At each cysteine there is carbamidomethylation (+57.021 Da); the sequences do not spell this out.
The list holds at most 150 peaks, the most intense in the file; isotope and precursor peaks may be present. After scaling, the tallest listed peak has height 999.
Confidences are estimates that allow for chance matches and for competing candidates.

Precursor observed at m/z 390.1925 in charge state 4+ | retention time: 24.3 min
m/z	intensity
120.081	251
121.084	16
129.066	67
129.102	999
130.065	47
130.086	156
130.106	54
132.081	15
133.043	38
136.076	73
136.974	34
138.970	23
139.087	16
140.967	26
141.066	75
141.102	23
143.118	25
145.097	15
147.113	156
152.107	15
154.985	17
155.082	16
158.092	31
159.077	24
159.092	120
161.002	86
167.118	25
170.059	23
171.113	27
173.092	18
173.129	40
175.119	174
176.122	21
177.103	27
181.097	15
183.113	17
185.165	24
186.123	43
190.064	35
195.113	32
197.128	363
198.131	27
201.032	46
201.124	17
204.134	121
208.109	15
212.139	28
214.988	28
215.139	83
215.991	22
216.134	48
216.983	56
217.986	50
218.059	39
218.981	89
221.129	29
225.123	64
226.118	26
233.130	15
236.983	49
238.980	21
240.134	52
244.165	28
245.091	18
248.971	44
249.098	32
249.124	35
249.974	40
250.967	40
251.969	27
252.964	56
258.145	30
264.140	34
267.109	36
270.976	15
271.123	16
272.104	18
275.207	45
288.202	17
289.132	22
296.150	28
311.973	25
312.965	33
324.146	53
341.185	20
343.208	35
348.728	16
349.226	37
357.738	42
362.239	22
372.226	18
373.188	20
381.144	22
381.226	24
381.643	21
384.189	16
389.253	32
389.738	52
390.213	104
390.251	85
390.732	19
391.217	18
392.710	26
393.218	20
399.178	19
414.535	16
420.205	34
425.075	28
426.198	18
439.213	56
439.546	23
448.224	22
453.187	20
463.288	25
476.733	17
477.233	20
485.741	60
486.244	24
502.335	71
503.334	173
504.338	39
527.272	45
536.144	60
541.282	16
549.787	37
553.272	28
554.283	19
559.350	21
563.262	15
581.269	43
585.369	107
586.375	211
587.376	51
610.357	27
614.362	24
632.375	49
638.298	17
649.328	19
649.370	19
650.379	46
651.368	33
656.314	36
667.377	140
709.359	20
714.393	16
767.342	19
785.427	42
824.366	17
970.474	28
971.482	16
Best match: ELGCKGEKEHWGK
P(correct): 99%
Other contenders: none in contention
Modifications: only the fixed ones
Monoisotopic mass: 1556.7406 Da
Mass error: +0.2 ppm
Share of listed intensity explained: 32%
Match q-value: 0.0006
Ions assigned: 129.102 y1-H2O+, 130.086 y1-NH3+, 130.106 y1-H2O+ M+1, 133.043 imm(C(cam)), 147.113 y1+, 159.092 imm(W), 186.123 y2-H2O+, 204.134 y2+, 215.139 a2+, 225.123 b2-H2O+, 264.140 y4++, 373.188 y3-NH3+, 392.710 y6++, 420.205 y10+++, 439.213 y11+++, 439.546 y11+++ M+1, 448.224 y7-H2O++, 476.733 y8-H2O++, 477.233 y8-NH3++, 485.741 y8++, 486.244 y8++ M+1, 527.272 y4+, 549.787 y9++, 638.298 y5-H2O+, 656.314 y5+, 970.474 y8+, 971.482 y8+ M+1

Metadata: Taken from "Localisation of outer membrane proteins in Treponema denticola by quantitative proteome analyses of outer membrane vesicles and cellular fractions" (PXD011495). Sample from Treponema denticola ATCC 35405. Sample conditions: strain: ATCC 35405. The sample was digested using trypsin. The instrument used was Q Exactive.